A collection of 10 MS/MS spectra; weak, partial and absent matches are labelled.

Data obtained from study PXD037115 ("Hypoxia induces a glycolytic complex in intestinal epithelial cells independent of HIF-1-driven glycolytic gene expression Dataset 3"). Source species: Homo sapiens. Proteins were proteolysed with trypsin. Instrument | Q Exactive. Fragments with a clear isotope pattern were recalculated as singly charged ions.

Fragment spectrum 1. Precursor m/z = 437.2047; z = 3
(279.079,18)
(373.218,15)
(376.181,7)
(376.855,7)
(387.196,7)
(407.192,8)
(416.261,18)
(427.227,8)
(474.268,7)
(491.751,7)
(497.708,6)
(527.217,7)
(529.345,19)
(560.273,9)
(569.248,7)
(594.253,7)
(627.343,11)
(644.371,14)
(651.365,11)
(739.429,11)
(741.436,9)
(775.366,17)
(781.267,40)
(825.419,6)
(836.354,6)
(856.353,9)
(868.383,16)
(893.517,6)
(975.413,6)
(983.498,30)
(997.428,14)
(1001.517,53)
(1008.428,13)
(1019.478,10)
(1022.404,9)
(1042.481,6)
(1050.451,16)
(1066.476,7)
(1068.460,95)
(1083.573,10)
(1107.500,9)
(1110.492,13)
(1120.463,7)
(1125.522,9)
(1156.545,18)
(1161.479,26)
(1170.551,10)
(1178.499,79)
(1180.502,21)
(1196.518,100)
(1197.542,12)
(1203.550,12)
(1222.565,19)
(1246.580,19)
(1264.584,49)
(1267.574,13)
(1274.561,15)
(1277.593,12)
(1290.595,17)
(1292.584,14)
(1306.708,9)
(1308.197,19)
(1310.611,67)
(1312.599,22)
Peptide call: LQAEADDLQIR plus a calcium ion in place of two protons (+37.947 Da), site not determined [90%]
Protein match: Golgin subfamily A member 3 (GOLGA3, Q08378); Species: Homo sapiens
Peak annotations:
(279.079,18) <n/a>
(373.218,15) <n/a>
(376.181,7) <n/a>
(376.855,7) <n/a>
(387.196,7) <n/a>
(407.192,8) <n/a>
(416.261,18) <y3>
(427.227,8) <n/a>
(474.268,7) <n/a>
(491.751,7) <n/a>
(497.708,6) <n/a>
(527.217,7) <n/a>
(529.345,19) <y4>
(560.273,9) <n/a>
(569.248,7) <n/a>
(594.253,7) <n/a>
(627.343,11) <y5-17>
(644.371,14) <y5>
(651.365,11) <n/a>
(739.429,11) <n/a>
(741.436,9) <n/a>
(775.366,17) <n/a>
(781.267,40) <b7>
(825.419,6) <n/a>
(836.354,6) <n/a>
(856.353,9) <n/a>
(868.383,16) <y7>
(893.517,6) <n/a>
(975.413,6) <n/a>
(983.498,30) <n/a>
(997.428,14) <y8>
(1001.517,53) <n/a>
(1008.428,13) <n/a>
(1019.478,10) <n/a>
(1022.404,9) <b9>
(1042.481,6) <n/a>
(1050.451,16) <y9-18>
(1066.476,7) <n/a>
(1068.460,95) <y9>
(1083.573,10) <n/a>
(1107.500,9) <n/a>
(1110.492,13) <n/a>
(1120.463,7) <n/a>
(1125.522,9) <n/a>
(1156.545,18) <n/a>
(1161.479,26) <n/a>
(1170.551,10) <n/a>
(1178.499,79) <y10-18>
(1180.502,21) <n/a>
(1196.518,100) <y10>
(1197.542,12) <n/a>
(1203.550,12) <n/a>
(1222.565,19) <n/a>
(1246.580,19) <n/a>
(1264.584,49) <n/a>
(1267.574,13) <n/a>
(1274.561,15) <n/a>
(1277.593,12) <n/a>
(1290.595,17) <n/a>
(1292.584,14) <n/a>
(1306.708,9) <n/a>
(1308.197,19) <n/a>
(1310.611,67) <n/a>
(1312.599,22) <n/a>

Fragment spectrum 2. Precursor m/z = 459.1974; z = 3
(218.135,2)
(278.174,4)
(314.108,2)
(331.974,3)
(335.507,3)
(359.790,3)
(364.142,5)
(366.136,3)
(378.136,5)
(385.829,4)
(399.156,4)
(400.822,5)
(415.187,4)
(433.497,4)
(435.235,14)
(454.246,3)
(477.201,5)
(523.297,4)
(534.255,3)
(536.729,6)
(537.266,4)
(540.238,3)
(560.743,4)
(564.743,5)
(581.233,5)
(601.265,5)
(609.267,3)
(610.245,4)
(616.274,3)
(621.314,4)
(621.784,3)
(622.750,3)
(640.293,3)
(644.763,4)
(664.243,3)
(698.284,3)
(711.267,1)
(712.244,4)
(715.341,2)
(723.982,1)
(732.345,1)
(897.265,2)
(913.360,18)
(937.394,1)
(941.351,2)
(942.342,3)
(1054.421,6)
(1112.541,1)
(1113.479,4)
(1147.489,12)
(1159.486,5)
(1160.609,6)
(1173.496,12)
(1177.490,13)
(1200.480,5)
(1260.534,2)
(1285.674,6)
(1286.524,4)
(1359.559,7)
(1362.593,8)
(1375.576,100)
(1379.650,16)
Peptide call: AMTGVEQWPYR + a calcium ion in place of two protons (+37.947 Da) (site open) [40%]
Peak annotations:
(218.135,2) <n/a>
(278.174,4) <n/a>
(314.108,2) <n/a>
(331.974,3) <n/a>
(335.507,3) <n/a>
(359.790,3) <n/a>
(364.142,5) <n/a>
(366.136,3) <n/a>
(378.136,5) <n/a>
(385.829,4) <n/a>
(399.156,4) <n/a>
(400.822,5) <n/a>
(415.187,4) <n/a>
(433.497,4) <n/a>
(435.235,14) <y3>
(454.246,3) <n/a>
(477.201,5) <n/a>
(523.297,4) <n/a>
(534.255,3) <n/a>
(536.729,6) <y8^2+>
(537.266,4) <n/a>
(540.238,3) <n/a>
(560.743,4) <n/a>
(564.743,5) <n/a>
(581.233,5) <n/a>
(601.265,5) <n/a>
(609.267,3) <n/a>
(610.245,4) <n/a>
(616.274,3) <n/a>
(621.314,4) <y4>
(621.784,3) <n/a>
(622.750,3) <n/a>
(640.293,3) <n/a>
(644.763,4) <n/a>
(664.243,3) <n/a>
(698.284,3) <n/a>
(711.267,1) <n/a>
(712.244,4) <n/a>
(715.341,2) <n/a>
(723.982,1) <n/a>
(732.345,1) <y5-17>
(897.265,2) <n/a>
(913.360,18) <a8>
(937.394,1) <n/a>
(941.351,2) <b8>
(942.342,3) <n/a>
(1054.421,6) <n/a>
(1112.541,1) <n/a>
(1113.479,4) <n/a>
(1147.489,12) <n/a>
(1159.486,5) <n/a>
(1160.609,6) <n/a>
(1173.496,12) <y9>
(1177.490,13) <n/a>
(1200.480,5) <n/a>
(1260.534,2) <n/a>
(1285.674,6) <n/a>
(1286.524,4) <y10-18>
(1359.559,7) <n/a>
(1362.593,8) <n/a>
(1375.576,100) <prec>
(1379.650,16) <n/a>

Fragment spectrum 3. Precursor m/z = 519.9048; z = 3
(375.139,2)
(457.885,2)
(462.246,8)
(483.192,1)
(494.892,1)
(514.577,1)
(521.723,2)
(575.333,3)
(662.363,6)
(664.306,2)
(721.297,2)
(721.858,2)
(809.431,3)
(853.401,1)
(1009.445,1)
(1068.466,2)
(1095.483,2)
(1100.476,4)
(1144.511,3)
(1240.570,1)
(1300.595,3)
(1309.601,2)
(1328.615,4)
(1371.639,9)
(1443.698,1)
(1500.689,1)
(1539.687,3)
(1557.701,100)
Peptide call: GEAGVPAEFSIWTR and a calcium ion in place of two protons (+37.947 Da), position not fixed by the fragments [90%]
Protein match: Filamin-B (FLNB, O75369); Species: Homo sapiens
Peak annotations:
(375.139,2) <n/a>
(457.885,2) <y12^3+>
(462.246,8) <y3>
(483.192,1) <n/a>
(494.892,1) <n/a>
(514.577,1) <n/a>
(521.723,2) <n/a>
(575.333,3) <y4>
(662.363,6) <y5>
(664.306,2) <n/a>
(721.297,2) <n/a>
(721.858,2) <n/a>
(809.431,3) <y6>
(853.401,1) <n/a>
(1009.445,1) <n/a>
(1068.466,2) <n/a>
(1095.483,2) <n/a>
(1100.476,4) <n/a>
(1144.511,3) <y9>
(1240.570,1) <n/a>
(1300.595,3) <y11>
(1309.601,2) <n/a>
(1328.615,4) <n/a>
(1371.639,9) <y12>
(1443.698,1) <n/a>
(1500.689,1) <y13>
(1539.687,3) <n/a>
(1557.701,100) <prec>

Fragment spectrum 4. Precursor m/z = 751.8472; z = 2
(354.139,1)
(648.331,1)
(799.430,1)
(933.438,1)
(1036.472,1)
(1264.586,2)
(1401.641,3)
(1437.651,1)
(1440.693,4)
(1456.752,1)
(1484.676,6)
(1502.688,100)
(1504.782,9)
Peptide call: THDLQEMKEESR [90%]
Backbone bonds with an ion: 5 of 11; Protein match: Solute carrier family 2, facilitated glucose transporter member 1 (SLC2A1, P11166); Species: Homo sapiens; Peptide ends: one end was not made by the enzyme; Order not fixed by the main ion series: Q5-M7, K8-R12
Peak annotations:
(354.139,1) <b3>
(648.331,1) <y5>
(799.430,1) <n/a>
(933.438,1) <n/a>
(1036.472,1) <y8>
(1264.586,2) <y10>
(1401.641,3) <y11>
(1437.651,1) <n/a>
(1440.693,4) <n/a>
(1456.752,1) <n/a>
(1484.676,6) <n/a>
(1502.688,100) <prec>
(1504.782,9) <n/a>

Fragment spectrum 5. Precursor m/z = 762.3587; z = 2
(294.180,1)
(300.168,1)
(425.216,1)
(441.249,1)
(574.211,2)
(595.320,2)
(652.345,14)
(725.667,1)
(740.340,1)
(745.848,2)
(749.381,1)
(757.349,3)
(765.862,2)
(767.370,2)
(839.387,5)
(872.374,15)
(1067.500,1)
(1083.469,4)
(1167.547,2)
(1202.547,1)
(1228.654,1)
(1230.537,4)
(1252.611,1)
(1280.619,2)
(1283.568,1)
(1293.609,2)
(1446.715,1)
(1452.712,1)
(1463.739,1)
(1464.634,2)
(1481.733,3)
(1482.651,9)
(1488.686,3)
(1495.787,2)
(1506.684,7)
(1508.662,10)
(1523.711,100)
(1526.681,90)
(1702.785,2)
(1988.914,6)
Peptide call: AVADREDDPNFFK [90%]
Backbone bonds with an ion: 5 of 12; Protein match: Glutamate dehydrogenase 1, mitochondrial (GLUD1, P00367); Species: Homo sapiens; Peptide ends: one end was not made by the enzyme; Order not fixed by the main ion series: A1-D4, R5-D7, P9-N10, F12-K13
Peak annotations:
(294.180,1) <y2>
(300.168,1) <n/a>
(425.216,1) <n/a>
(441.249,1) <y3>
(574.211,2) <n/a>
(595.320,2) <n/a>
(652.345,14) <y5>
(725.667,1) <n/a>
(740.340,1) <n/a>
(745.848,2) <n/a>
(749.381,1) <n/a>
(757.349,3) <b7>
(765.862,2) <n/a>
(767.370,2) <y6>
(839.387,5) <n/a>
(872.374,15) <b8>
(1067.500,1) <n/a>
(1083.469,4) <b10>
(1167.547,2) <y9>
(1202.547,1) <a11>
(1228.654,1) <n/a>
(1230.537,4) <b11>
(1252.611,1) <n/a>
(1280.619,2) <n/a>
(1283.568,1) <n/a>
(1293.609,2) <n/a>
(1446.715,1) <n/a>
(1452.712,1) <n/a>
(1463.739,1) <n/a>
(1464.634,2) <n/a>
(1481.733,3) <n/a>
(1482.651,9) <n/a>
(1488.686,3) <n/a>
(1495.787,2) <n/a>
(1506.684,7) <n/a>
(1508.662,10) <n/a>
(1523.711,100) <prec>
(1526.681,90) <n/a>
(1702.785,2) <n/a>
(1988.914,6) <n/a>

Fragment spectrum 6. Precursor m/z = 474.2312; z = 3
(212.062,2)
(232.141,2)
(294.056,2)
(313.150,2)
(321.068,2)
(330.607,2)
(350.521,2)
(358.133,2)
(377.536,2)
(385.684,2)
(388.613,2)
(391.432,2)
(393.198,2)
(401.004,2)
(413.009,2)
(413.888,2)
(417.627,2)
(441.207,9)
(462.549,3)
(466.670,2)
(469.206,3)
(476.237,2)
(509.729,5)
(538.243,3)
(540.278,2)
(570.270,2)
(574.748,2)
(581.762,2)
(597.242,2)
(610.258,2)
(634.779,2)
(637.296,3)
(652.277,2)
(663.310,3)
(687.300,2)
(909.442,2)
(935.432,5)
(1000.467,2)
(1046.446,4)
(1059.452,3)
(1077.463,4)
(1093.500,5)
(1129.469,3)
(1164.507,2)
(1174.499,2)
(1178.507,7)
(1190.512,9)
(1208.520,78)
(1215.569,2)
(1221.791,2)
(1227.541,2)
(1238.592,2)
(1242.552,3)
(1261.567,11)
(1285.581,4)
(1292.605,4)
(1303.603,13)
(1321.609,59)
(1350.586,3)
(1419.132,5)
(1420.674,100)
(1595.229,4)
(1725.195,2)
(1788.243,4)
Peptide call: unknown

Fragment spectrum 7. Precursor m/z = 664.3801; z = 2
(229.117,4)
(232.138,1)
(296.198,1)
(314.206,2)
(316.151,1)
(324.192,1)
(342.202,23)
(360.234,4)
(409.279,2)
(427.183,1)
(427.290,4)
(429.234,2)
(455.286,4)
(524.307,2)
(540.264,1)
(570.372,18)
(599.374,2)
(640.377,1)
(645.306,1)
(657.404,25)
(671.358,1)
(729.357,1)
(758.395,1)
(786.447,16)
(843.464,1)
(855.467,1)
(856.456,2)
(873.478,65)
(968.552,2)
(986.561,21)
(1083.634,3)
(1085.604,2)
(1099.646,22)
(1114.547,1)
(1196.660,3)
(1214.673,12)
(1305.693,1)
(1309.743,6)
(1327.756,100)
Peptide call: LDLISESPIKGR [99%]
Backbone bonds with an ion: 9 of 11; Protein match: Heterogeneous nuclear ribonucleoprotein K (HNRNPK, P61978); Species: Homo sapiens; Peptide ends: one end was not made by the enzyme; Order not fixed by the main ion series: P8-I9, G11-R12
Peak annotations:
(229.117,4) <b2>
(232.138,1) <y2>
(296.198,1) <n/a>
(314.206,2) <a3>
(316.151,1) <n/a>
(324.192,1) <b3-18>
(342.202,23) <b3>
(360.234,4) <y3>
(409.279,2) <n/a>
(427.183,1) <n/a>
(427.290,4) <a4>
(429.234,2) <int. DLIS>
(455.286,4) <b4>
(524.307,2) <b5-18>
(540.264,1) <n/a>
(570.372,18) <y5>
(599.374,2) <n/a>
(640.377,1) <y6-17>
(645.306,1) <n/a>
(657.404,25) <y6>
(671.358,1) <b6>
(729.357,1) <n/a>
(758.395,1) <b7>
(786.447,16) <y7>
(843.464,1) <n/a>
(855.467,1) <y8-18>
(856.456,2) <y8-17>
(873.478,65) <y8>
(968.552,2) <y9-18>
(986.561,21) <y9>
(1083.634,3) <n/a>
(1085.604,2) <n/a>
(1099.646,22) <y10>
(1114.547,1) <n/a>
(1196.660,3) <y11-18>
(1214.673,12) <y11>
(1305.693,1) <n/a>
(1309.743,6) <n/a>
(1327.756,100) <prec>

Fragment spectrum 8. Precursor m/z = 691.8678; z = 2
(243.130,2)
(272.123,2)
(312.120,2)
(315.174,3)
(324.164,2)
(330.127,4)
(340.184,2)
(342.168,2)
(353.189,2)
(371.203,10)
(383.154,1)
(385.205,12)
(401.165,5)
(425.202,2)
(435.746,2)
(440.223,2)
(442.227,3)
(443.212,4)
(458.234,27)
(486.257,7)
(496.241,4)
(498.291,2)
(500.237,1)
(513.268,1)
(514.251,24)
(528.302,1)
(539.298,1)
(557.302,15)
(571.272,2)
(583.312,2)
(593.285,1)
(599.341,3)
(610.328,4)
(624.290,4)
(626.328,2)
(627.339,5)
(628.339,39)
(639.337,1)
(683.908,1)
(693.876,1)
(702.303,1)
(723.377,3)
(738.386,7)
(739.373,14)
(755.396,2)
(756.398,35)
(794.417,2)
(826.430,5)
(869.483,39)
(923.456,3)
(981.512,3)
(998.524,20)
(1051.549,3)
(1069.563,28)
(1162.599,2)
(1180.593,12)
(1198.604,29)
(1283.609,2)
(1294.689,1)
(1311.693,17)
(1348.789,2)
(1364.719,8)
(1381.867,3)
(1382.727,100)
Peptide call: ALEAELQAVSHSK [99%]
Backbone bonds with an ion: 10 of 12; Protein match: Golgin subfamily A member 3 (GOLGA3, Q08378); Species: Homo sapiens; Peptide ends: one end was not made by the enzyme; Order not fixed by the main ion series: H11-K13
Peak annotations:
(243.130,2) <n/a>
(272.123,2) <n/a>
(312.120,2) <int. EAE-18>
(315.174,3) <n/a>
(324.164,2) <int. VSH>
(330.127,4) <int. EAE>
(340.184,2) <n/a>
(342.168,2) <n/a>
(353.189,2) <y3-18>
(371.203,10) <y3>
(383.154,1) <n/a>
(385.205,12) <b4>
(401.165,5) <n/a>
(425.202,2) <n/a>
(435.746,2) <n/a>
(440.223,2) <y4-18>
(442.227,3) <int. AELQ>
(443.212,4) <int. LEAE>
(458.234,27) <y4>
(486.257,7) <a5>
(496.241,4) <b5-18>
(498.291,2) <n/a>
(500.237,1) <n/a>
(513.268,1) <n/a>
(514.251,24) <b5>
(528.302,1) <n/a>
(539.298,1) <y5-18>
(557.302,15) <y5>
(571.272,2) <n/a>
(583.312,2) <n/a>
(593.285,1) <n/a>
(599.341,3) <a6>
(610.328,4) <y6-18>
(624.290,4) <n/a>
(626.328,2) <n/a>
(627.339,5) <b6>
(628.339,39) <y6>
(639.337,1) <n/a>
(683.908,1) <n/a>
(693.876,1) <n/a>
(702.303,1) <n/a>
(723.377,3) <n/a>
(738.386,7) <y7-18>
(739.373,14) <y7-17>
(755.396,2) <b7>
(756.398,35) <y7>
(794.417,2) <n/a>
(826.430,5) <b8>
(869.483,39) <y8>
(923.456,3) <n/a>
(981.512,3) <n/a>
(998.524,20) <y9>
(1051.549,3) <y10-18>
(1069.563,28) <y10>
(1162.599,2) <n/a>
(1180.593,12) <y11-18>
(1198.604,29) <y11>
(1283.609,2) <n/a>
(1294.689,1) <n/a>
(1311.693,17) <y12>
(1348.789,2) <n/a>
(1364.719,8) <n/a>
(1381.867,3) <n/a>
(1382.727,100) <prec>

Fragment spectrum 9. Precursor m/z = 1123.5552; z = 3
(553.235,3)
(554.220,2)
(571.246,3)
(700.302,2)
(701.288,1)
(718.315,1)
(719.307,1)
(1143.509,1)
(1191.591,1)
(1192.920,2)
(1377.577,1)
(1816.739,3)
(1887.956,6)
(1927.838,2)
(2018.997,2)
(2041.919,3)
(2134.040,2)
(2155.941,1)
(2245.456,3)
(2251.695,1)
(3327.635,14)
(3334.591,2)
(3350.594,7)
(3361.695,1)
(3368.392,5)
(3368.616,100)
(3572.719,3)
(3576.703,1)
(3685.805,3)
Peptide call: EQQNAFYEILNMPNLNEEQRN(deam)GFIQSLK [35%]; EQQNAFYEILNMPN(deam)LNEEQRNGFIQSLK [5%]; EQQNAFYEILNMPNLNEEQ(deam)RNGFIQSLK [5%]; EQQNAFYEILNMPNLN(deam)EEQRNGFIQSLK [5%]
Localization is not certain.
Peak annotations for the leading candidate:
(553.235,3) <b5-18>
(554.220,2) <b5-17>
(571.246,3) <b5>
(700.302,2) <b6-18>
(701.288,1) <b6-17>
(718.315,1) <b6>
(719.307,1) <n/a>
(1143.509,1) <n/a>
(1191.591,1) <n/a>
(1192.920,2) <n/a>
(1377.577,1) <n/a>
(1816.739,3) <n/a>
(1887.956,6) <y16>
(1927.838,2) <n/a>
(2018.997,2) <y17>
(2041.919,3) <n/a>
(2134.040,2) <n/a>
(2155.941,1) <n/a>
(2245.456,3) <n/a>
(2251.695,1) <n/a>
(3327.635,14) <n/a>
(3334.591,2) <n/a>
(3350.594,7) <n/a>
(3361.695,1) <n/a>
(3368.392,5) <n/a>
(3368.616,100) <prec>
(3572.719,3) <n/a>
(3576.703,1) <n/a>
(3685.805,3) <n/a>

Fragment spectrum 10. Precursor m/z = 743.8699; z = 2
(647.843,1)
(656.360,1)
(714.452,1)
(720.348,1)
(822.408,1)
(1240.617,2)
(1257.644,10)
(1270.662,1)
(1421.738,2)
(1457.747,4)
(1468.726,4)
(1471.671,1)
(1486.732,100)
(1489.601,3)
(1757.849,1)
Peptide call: SEELDRTPPEVSK [60%]
Peak annotations:
(647.843,1) <n/a>
(656.360,1) <y6>
(714.452,1) <n/a>
(720.348,1) <n/a>
(822.408,1) <n/a>
(1240.617,2) <n/a>
(1257.644,10) <n/a>
(1270.662,1) <y11>
(1421.738,2) <n/a>
(1457.747,4) <n/a>
(1468.726,4) <n/a>
(1471.671,1) <n/a>
(1486.732,100) <prec>
(1489.601,3) <n/a>
(1757.849,1) <n/a>